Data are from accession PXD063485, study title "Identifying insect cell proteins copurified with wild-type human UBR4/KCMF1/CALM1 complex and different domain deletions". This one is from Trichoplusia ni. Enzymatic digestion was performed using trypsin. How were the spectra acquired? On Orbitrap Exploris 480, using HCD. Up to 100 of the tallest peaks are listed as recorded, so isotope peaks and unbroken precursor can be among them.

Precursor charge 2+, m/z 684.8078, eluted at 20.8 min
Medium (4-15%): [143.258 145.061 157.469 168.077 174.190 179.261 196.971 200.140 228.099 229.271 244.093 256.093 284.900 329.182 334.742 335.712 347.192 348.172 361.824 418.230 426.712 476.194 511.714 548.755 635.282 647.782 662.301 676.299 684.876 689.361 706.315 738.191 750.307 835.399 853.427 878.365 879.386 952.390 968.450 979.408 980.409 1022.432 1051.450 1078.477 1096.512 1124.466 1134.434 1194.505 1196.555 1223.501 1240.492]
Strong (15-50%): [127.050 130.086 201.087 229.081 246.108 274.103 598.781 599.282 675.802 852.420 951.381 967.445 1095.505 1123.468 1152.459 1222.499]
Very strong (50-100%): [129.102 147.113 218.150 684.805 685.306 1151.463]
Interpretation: (cam)-DTQDYRDAEAK
Match confidence: 75%
Other possibilities: D(cam)TQDYRDAEAK, probability 15%
Same sequence; the site is what is uncertain.
From protein: Ataxin-2-like protein (LOC113495904, A0A7E5VQT9) | Neutral mass: 1367.601 Da
Interpreted peaks, taking the likeliest candidate: y1-18 at 129.102, y1-17 at 130.086, a1 at 145.061, y1 at 147.113, y2-18 at 200.140, internal-AE at 201.087, y2 at 218.150, internal-QD at 244.093, a2 at 246.108, b2-18 at 256.093, b2 at 274.103, y3-18 at 329.182, y3 at 347.192, y4 at 418.230, y7^2 at 426.712, b7^2 at 476.194, b8^2 at 511.714, y10^2 at 598.781, y10^2 iso1 at 599.282, prec-18^2 at 675.802, prec-18^2 iso1 at 676.299, prec^2 at 684.805, prec^2 iso1 at 685.306, y6 at 689.361, y7-17 at 835.399, y7 at 852.420, y7 iso1 at 853.427, b7 at 951.381, b7 iso1 at 952.390, y8 at 967.445, y8 iso1 at 968.450, y9-17 at 1078.477, y9 at 1095.505, y9 iso1 at 1096.512, a9 at 1123.468, a9 iso1 at 1124.466, b9-17 at 1134.434, b9 at 1151.463, b9 iso1 at 1152.459, a10 at 1194.505, y10 at 1196.555, b10 at 1222.499, b10 iso1 at 1223.501